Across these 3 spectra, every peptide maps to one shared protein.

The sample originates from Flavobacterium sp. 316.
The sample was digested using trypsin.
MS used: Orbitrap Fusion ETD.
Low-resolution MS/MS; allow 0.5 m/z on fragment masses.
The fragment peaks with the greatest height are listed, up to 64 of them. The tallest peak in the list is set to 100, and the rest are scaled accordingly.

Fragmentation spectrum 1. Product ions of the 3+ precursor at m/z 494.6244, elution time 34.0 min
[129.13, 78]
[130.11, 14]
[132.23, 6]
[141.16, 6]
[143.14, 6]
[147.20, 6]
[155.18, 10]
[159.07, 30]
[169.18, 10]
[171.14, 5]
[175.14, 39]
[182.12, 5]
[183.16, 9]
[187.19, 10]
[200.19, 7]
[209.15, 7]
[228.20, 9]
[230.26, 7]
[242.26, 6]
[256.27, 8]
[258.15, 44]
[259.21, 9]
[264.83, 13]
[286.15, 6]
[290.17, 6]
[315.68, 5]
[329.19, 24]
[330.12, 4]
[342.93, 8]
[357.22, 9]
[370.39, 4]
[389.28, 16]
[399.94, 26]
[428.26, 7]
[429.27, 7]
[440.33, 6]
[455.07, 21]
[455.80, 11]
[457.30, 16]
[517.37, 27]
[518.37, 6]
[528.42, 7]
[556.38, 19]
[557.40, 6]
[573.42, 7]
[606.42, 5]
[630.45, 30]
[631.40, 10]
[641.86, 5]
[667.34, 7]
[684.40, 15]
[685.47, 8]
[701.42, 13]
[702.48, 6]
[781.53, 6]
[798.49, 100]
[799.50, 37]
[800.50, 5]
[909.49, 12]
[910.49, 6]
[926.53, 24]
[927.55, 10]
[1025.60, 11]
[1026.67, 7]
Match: KAAWVQPALKVDR [99%]
Peak identities: imm. W = 159.07; y1 = 175.14; b2-H2O = 182.12; b2-NH3 = 183.16; b2 = 200.19; y2 = 290.17; y5^2 = 315.68; y3 = 389.28; y7^2 = 399.94; a4 = 429.27; b4-NH3 = 440.33; b4 = 457.30; y4 = 517.37; y4 isotope = 518.37; b5 = 556.38; b5 isotope = 557.40; y10^2 = 606.42; y5 = 630.45; y5 isotope = 631.40; y11^2 = 641.86; b6-NH3 = 667.34; b6 = 684.40; b6 isotope = 685.47; y6 = 701.42; y6 isotope = 702.48; b7 = 781.53; y7 = 798.49; y7 isotope = 799.50; y8-NH3 = 909.49; y8-NH3 isotope = 910.49; y8 = 926.53; y8 isotope = 927.55; y9 = 1025.60; y9 isotope = 1026.67

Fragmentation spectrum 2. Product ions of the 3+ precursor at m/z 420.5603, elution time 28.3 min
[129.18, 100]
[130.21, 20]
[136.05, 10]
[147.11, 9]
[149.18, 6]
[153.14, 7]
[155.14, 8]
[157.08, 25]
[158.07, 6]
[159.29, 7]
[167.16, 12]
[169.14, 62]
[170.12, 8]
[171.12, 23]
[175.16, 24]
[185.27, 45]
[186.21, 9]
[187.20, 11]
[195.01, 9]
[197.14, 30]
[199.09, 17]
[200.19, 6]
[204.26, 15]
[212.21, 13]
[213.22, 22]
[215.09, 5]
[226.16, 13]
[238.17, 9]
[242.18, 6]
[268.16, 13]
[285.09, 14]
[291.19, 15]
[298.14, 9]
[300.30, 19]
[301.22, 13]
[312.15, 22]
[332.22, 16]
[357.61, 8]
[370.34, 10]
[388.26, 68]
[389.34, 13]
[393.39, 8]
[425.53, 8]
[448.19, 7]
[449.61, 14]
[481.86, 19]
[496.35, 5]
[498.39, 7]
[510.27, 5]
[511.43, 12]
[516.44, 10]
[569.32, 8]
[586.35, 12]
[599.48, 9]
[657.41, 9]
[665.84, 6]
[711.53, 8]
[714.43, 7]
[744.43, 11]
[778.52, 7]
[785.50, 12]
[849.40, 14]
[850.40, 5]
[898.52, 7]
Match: TPVLADM(+15.99)KPSGK [99%]
Peak identities: y1-H2O = 129.18; y1 = 147.11; a2 = 171.12; b2 = 199.09; y2 = 204.26; y3 = 291.19; b3 = 298.14; y6^2 = 332.22; y4 = 388.26; y4 isotope = 389.34; y8^2 = 425.53; y9^2 = 481.86; y5-H2O = 498.39; y5 = 516.44; b7 = 744.43; y7 = 778.52; y8 = 849.40; y8 isotope = 850.40

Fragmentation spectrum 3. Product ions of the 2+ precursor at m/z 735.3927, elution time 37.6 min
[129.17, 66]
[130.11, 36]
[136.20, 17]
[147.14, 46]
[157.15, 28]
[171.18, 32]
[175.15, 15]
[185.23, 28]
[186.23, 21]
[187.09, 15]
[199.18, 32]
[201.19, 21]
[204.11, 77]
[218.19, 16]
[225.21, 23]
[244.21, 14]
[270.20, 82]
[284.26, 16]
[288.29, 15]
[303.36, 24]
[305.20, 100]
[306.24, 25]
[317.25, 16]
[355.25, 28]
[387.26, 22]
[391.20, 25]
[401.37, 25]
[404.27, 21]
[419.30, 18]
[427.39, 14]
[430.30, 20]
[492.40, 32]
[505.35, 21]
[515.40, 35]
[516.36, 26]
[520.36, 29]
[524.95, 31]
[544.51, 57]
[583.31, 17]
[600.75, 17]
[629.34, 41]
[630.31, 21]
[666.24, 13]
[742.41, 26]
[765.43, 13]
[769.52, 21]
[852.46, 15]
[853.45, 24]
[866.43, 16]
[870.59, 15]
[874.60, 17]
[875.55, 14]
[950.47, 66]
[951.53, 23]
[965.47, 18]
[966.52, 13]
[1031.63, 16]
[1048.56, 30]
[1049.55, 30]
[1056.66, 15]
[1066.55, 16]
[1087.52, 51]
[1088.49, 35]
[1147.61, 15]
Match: VGLIHGDC(+57.02)LTVTGK [99%]
Peak identities: a2 or y1-H2O = 129.17; y1 = 147.14; b2 = 157.15; y2 = 204.11; b3 = 270.20; y3 = 305.20; a4 = 355.25; y4-NH3 = 387.26; y4 = 404.27; y5 = 505.35; b5 = 520.36; y10^2 = 544.51; b8 = 852.46; y9 = 950.47; y9 isotope = 951.53; b9 = 965.47; b9 isotope = 966.52; b10-H2O = 1048.56; b10 = 1066.55; y10 = 1087.52; y10 isotope = 1088.49; b11-H2O = 1147.61

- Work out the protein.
  Dihydroxy-acid dehydratase (ilvD, A0AAC9D341, Flavobacterium anhuiense).

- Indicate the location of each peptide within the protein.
  TPVLADMKPSGK (301-312), VGLIHGDCLTVTGK (334-347), KAAWVQPALKVDR (524-536).

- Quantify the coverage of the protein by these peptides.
  The peptides include 39 of the 557 residues of the protein (7%).